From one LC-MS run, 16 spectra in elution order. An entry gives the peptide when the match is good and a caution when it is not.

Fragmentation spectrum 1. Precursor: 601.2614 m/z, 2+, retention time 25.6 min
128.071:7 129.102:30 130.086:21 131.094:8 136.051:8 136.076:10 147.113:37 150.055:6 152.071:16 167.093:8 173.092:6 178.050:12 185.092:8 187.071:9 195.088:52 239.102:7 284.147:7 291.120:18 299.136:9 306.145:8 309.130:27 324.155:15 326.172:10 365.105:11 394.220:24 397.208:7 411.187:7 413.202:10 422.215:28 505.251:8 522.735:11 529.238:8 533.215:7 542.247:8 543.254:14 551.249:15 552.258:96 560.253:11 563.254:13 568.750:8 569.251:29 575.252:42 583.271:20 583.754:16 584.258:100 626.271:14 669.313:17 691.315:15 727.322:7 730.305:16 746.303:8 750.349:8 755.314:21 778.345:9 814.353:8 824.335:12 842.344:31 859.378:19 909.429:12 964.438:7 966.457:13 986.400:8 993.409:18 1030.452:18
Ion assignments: no ion series assigned
Candidates: no reliable match

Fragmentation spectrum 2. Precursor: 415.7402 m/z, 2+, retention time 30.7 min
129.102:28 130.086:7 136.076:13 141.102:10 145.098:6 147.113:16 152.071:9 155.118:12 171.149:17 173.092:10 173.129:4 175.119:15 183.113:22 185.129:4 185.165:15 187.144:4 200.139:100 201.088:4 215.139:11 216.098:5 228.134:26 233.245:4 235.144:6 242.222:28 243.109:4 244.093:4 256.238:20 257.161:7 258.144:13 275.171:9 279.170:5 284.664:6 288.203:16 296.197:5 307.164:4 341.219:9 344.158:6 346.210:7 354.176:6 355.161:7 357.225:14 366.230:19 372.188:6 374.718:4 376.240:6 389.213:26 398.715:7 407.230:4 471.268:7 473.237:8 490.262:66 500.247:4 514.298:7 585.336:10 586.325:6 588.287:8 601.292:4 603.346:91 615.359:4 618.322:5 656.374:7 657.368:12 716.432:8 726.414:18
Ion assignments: 147.113 = y1+, 275.171 = y2+, 389.213 = y3+, 490.262 = y4+, 603.346 = y5+, 716.432 = y6+, 228.134 = b2+, 341.219 = b3+, 129.102 = y1-H2O+, 130.086 = y1-NH3+, 257.161 = y2-H2O+, 258.144 = y2-NH3+, 372.188 = y3-NH3+, 473.237 = y4-NH3+, 585.336 = y5-H2O+, 586.325 = y5-NH3+, 200.139 = a2+, 407.230 = prec-NH3++, 187.144 = internal IT-CO, 215.139 = internal IT, 216.098 = internal TN, 243.109 = internal NQ, 344.158 = internal TNQ
Candidates: {"NLITNQK": "95%"}
Precursor mass error: +0.1 ppm; Intensity explained: 55%; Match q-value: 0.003; Organism: Candida albicans; Stretches of unproven order: none

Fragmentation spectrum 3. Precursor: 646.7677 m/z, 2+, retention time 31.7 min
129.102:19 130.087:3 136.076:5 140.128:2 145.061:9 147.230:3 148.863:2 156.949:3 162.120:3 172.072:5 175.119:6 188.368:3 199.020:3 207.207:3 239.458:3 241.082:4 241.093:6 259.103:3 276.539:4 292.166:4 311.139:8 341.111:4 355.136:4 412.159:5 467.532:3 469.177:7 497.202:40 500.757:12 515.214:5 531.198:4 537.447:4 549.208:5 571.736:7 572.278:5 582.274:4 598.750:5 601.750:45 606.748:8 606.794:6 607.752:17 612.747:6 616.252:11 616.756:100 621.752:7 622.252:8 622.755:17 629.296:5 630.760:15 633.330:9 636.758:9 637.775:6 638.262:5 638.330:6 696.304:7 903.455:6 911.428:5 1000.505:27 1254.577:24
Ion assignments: no ion series assigned
Candidates: unidentified

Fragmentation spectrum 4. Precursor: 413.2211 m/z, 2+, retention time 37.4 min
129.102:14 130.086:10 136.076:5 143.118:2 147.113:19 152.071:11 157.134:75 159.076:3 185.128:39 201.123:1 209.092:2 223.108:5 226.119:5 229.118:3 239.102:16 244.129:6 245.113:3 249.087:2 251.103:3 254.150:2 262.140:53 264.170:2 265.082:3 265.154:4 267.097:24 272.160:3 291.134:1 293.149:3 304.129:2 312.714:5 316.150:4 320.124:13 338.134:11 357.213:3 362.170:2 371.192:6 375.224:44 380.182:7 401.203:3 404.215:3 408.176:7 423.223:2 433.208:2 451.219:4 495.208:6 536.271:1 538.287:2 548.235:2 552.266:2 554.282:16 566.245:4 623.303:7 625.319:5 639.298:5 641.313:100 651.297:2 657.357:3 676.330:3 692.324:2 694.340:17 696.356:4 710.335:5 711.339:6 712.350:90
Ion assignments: 147.113 = y1+, 375.224 = y3+, 538.287 = y4+, 625.319 = y5+, 712.350 = y6+, 201.123 = b2+, 451.219 = b4+, 566.245 = b5+, 129.102 = y1-H2O+, 130.086 = y1-NH3+, 357.213 = y3-H2O+, 694.340 = y6-H2O+, 433.208 = b4-H2O+, 548.235 = b5-H2O+, 423.223 = a4+, 404.215 = prec-H2O++, 320.124 = internal SSY-H2O, 338.134 = internal SSY, 136.076 = imm. Y
Candidates: {"LSSYDLK": "95%"}
Precursor mass error: -0.4 ppm; Intensity explained: 35%; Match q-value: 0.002; Organism: Candida albicans; Stretches of unproven order: none

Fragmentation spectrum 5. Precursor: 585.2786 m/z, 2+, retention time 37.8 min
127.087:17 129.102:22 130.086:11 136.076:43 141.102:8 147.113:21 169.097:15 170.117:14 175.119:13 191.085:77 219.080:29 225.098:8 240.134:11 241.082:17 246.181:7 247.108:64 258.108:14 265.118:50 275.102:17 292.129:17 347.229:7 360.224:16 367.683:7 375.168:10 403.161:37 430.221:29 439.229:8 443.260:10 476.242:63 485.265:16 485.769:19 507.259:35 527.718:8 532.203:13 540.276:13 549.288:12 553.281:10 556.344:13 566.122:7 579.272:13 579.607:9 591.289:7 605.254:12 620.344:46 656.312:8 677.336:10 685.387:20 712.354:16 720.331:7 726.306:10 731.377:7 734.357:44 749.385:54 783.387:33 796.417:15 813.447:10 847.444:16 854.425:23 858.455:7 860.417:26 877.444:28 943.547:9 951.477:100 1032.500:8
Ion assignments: 147.113 = y1+, 347.229 = y3+, 549.288 = y5+, 712.354 = y6+, 783.387 = y7+, 854.425 = y8+, 951.477 = y9+, 476.242 = y9++, 219.080 = b2+, 129.102 = y1-H2O+, 130.086 = y1-NH3+, 191.085 = a2+, 553.281 = prec-CH4SO++, 240.134 = internal APA, 605.254 = internal PAAYSD, 136.076 = imm. Y
Candidates: {"M[+15.9949]APAAYSDLSK": "98%"}
Precursor mass error: -0.7 ppm; Intensity explained: 36%; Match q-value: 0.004; Organism: Candida albicans; Stretches of unproven order: M1-A2, S7-D8, L9-S10
Apparently also in the isolation window: EYQELM[+15.9949]NVK, 2+, precursor 585.28. Ions: 246.181 = y2+, 360.224 = y3+, 507.259 = y4+, 620.344 = y5+, 749.385 = y6+, 877.444 = y7+

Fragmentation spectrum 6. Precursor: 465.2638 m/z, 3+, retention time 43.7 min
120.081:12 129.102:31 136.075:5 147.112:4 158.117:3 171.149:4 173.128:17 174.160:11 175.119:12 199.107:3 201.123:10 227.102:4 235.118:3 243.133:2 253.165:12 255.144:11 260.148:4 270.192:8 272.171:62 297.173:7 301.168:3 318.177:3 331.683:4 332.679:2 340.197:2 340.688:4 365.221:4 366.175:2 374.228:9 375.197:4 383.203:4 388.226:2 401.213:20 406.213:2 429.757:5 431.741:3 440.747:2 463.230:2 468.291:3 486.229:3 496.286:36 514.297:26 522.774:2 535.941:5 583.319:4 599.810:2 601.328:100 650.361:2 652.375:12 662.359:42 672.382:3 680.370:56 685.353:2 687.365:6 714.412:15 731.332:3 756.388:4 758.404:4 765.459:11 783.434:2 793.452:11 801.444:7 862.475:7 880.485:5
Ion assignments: no ion series assigned
Candidates: not identified

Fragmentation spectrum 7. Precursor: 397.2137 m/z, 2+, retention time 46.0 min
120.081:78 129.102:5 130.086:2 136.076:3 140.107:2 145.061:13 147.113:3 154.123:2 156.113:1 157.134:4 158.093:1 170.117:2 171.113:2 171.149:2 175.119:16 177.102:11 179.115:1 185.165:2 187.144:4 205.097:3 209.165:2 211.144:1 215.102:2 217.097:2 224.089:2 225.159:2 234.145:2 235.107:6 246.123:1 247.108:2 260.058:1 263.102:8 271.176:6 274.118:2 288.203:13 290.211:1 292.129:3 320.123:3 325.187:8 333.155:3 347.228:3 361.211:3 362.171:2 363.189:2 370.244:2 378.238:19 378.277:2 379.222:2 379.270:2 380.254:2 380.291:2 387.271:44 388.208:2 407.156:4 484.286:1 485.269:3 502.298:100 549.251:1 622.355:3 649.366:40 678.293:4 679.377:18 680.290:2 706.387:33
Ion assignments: 175.119 = y1+, 288.203 = y2+, 387.271 = y3+, 502.298 = y4+, 292.129 = b3+, 407.156 = b4+, 158.093 = y1-NH3+, 271.176 = y2-NH3+, 370.244 = y3-NH3+, 484.286 = y4-H2O+, 485.269 = y4-NH3+, 274.118 = b3-H2O+, 388.208 = prec-H2O++, 136.076 = imm. Y
Candidates: {"YGADVIR": "50%"}

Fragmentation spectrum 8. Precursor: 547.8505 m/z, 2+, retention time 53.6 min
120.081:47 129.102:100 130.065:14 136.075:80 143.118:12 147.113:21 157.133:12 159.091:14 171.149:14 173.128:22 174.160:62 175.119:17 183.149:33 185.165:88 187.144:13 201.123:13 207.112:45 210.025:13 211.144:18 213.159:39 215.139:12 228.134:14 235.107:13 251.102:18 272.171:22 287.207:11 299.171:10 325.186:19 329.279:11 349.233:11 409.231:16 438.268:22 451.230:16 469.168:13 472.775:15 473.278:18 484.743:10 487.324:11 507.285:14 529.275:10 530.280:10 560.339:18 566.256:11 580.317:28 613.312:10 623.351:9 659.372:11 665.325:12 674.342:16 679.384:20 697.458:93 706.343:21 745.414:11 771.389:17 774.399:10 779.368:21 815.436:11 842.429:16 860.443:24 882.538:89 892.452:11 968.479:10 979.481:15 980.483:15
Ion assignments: 147.113 = y1+, 487.324 = y4+, 697.458 = y6+, 349.233 = y6++, 882.538 = y8+, 213.159 = b2+, 129.102 = y1-H2O+, 185.165 = a2+, 299.171 = internal LGQ, 325.186 = internal PIN, 438.268 = internal PINI
Candidates: {"VLGQPINIIK": "55%"}

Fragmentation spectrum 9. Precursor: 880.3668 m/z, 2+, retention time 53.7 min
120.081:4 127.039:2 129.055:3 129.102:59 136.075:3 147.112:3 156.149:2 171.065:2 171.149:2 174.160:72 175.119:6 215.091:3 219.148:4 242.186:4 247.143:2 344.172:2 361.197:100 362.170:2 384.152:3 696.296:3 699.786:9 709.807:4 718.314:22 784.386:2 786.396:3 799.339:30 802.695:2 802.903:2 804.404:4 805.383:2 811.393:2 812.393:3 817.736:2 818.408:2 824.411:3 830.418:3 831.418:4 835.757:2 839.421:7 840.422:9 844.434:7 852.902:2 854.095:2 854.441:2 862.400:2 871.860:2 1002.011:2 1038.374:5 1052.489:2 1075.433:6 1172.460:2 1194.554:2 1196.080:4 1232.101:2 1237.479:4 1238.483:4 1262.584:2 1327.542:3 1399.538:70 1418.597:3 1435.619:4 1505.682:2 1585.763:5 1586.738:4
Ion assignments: no ion series assigned
Candidates: unassigned

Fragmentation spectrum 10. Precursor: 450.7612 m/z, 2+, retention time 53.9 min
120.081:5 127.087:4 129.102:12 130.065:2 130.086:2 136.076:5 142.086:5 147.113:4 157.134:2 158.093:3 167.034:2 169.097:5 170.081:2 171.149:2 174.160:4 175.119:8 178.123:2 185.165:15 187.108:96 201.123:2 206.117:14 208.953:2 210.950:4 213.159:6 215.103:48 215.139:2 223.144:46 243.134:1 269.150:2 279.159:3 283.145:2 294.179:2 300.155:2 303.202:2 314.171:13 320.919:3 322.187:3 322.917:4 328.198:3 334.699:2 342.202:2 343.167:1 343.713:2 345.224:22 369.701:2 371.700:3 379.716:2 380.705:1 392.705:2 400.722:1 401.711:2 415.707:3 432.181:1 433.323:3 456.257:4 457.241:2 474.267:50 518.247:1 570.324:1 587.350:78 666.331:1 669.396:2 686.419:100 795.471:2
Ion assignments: 175.119 = y1+, 345.224 = y3+, 474.267 = y4+, 587.350 = y5+, 294.179 = y5++, 686.419 = y6+, 343.713 = y6++, 215.103 = b2+, 314.171 = b3+, 158.093 = y1-NH3+, 328.198 = y3-NH3+, 456.257 = y4-H2O+, 457.241 = y4-NH3+, 570.324 = y5-NH3+, 669.396 = y6-NH3+, 187.108 = a2+, 185.165 = internal VI-CO, 213.159 = internal VI, 215.139 = internal IE-CO, 243.134 = internal IE, 300.155 = internal IEG, 342.202 = internal VIE
Candidates: {"DVVIEGLR": "85%"}
Precursor mass error: +0.2 ppm; Intensity explained: 73%; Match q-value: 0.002; Organism: Candida albicans; Stretches of unproven order: D1-V2, G6-L7

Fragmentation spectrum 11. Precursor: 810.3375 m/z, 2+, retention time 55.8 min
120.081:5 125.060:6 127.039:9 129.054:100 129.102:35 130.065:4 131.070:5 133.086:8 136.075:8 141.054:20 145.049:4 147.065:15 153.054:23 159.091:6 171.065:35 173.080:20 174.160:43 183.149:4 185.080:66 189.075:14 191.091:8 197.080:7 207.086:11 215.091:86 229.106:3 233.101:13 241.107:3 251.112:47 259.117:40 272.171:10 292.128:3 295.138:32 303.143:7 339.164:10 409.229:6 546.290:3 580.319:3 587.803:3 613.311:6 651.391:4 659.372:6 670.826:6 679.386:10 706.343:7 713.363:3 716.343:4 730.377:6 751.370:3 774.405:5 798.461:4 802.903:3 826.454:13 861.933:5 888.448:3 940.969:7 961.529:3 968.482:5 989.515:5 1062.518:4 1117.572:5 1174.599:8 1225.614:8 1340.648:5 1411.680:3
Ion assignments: no ion series assigned
Candidates: no reliable match

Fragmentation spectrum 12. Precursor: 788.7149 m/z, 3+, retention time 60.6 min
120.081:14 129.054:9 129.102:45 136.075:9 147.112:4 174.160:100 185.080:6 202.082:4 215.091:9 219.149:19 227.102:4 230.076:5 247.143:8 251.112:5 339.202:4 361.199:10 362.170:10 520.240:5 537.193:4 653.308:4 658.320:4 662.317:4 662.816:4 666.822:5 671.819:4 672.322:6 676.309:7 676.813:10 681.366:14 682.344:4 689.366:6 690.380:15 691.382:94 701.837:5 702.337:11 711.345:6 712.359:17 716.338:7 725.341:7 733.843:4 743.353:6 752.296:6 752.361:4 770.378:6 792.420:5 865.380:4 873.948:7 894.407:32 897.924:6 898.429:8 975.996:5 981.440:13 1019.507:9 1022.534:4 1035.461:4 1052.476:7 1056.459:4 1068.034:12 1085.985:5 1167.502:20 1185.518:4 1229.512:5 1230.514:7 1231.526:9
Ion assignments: 147.112 = y1+, 792.420 = y14++, 873.948 = y15++, 975.996 = y17++, 1019.507 = y18++, 1068.034 = y19++, 712.359 = y19+++, 230.076 = b2+, 129.102 = y1-H2O+, 202.082 = a2+, 120.081 = imm. F, 136.075 = imm. Y
Candidates: {"NDPSGFYTIESAHTVEEQIVK": "75%"}

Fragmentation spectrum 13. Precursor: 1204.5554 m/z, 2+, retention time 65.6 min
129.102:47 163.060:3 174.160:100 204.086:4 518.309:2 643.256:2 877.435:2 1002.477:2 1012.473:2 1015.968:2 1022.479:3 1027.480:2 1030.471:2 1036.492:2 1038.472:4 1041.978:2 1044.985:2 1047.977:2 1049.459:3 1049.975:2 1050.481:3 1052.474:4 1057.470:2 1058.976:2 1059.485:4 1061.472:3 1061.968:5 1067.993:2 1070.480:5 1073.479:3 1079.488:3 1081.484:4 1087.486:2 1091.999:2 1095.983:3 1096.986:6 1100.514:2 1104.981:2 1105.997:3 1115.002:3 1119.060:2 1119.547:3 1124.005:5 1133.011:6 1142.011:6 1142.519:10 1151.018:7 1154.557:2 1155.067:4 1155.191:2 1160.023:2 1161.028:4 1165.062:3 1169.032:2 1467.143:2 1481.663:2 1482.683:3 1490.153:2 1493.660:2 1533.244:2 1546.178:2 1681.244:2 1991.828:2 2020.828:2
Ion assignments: no ion series assigned
Candidates: no peptide assigned

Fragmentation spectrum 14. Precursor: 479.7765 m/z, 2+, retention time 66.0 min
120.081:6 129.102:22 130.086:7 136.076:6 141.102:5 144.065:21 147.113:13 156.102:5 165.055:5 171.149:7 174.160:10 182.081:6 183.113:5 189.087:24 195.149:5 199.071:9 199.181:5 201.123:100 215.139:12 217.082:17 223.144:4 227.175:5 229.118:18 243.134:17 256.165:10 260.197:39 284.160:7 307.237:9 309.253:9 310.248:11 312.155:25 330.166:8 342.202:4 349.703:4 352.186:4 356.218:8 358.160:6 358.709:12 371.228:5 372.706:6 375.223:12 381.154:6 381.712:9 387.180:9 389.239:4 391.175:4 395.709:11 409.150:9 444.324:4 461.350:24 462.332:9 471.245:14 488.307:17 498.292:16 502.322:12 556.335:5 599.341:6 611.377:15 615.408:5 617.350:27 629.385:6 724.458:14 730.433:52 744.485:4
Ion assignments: 147.113 = y1+, 260.197 = y2+, 375.223 = y3+, 488.307 = y4+, 617.350 = y5+, 730.433 = y6+, 229.118 = b2+, 342.202 = b3+, 471.245 = b4+, 129.102 = y1-H2O+, 130.086 = y1-NH3+, 599.341 = y5-H2O+, 201.123 = a2+, 356.218 = internal IIE, 358.160 = internal EID
Candidates: {"DIIEIDLK": "95%"}
Precursor mass error: +0.2 ppm; Intensity explained: 43%; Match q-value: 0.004; Organism: Candida albicans; Stretches of unproven order: D1-I2

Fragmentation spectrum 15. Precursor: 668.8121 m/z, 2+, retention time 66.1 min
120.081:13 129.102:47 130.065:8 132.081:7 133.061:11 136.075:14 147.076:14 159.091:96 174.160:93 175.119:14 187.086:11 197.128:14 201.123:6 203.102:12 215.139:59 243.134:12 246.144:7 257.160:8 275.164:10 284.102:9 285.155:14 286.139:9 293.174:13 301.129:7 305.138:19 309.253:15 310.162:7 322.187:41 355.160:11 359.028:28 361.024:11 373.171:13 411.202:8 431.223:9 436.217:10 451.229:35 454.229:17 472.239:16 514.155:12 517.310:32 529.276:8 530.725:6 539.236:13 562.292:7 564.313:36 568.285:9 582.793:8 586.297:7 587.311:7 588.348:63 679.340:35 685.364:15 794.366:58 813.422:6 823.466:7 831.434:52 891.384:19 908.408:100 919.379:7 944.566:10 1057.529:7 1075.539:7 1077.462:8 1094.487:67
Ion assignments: 175.119 = y1+, 322.187 = y2+, 451.229 = y3+, 564.313 = y4+, 679.340 = y5+, 794.366 = y6+, 908.408 = y7+, 1094.487 = y8+, 243.134 = b2+, 891.384 = y7-NH3+, 1077.462 = y8-NH3+, 539.236 = y8-NH3++, 411.202 = b3-H2O+, 215.139 = a2+, 301.129 = internal WN, 120.081 = imm. F, 159.091 = imm. W
Candidates: {"ELWNDDIEFR": "99%"}
Precursor mass error: +0.1 ppm; Intensity explained: 46%; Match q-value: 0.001; Organism: Candida albicans; Stretches of unproven order: E1-L2

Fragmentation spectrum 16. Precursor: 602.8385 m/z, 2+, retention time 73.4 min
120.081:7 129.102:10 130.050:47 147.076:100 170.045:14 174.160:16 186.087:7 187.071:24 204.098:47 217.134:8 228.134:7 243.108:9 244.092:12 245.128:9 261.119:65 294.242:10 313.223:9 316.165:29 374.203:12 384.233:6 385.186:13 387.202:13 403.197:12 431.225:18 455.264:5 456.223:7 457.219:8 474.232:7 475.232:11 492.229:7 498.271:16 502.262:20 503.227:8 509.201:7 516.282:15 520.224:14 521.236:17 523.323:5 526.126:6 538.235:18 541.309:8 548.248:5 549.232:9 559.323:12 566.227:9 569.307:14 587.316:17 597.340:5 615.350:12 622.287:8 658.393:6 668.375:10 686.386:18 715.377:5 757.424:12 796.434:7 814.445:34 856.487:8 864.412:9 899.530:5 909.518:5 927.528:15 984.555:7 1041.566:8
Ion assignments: no ion series assigned
Candidates: none found

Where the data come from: Sample organism: Candida albicans. Biofilm EVs (20 µg protein) lysed in SDS with sonication, TCA precipitated, SP3 bead cleanup, DTT/IAA, Trypsin/Lys-C digestion; nanoLC (PepMap C18) coupled to Q Exactive, data-dependent MS/MS, Mascot search against Swiss-Prot Fungi. Recorded for this sample: strain: SC5314; material: biofilm-derived extracellular vesicles; medium: RPMI 1640 with HEPES; time: 48 h biofilm growth. Proteins were digested with trypsin. The data come from Q Exactive HF.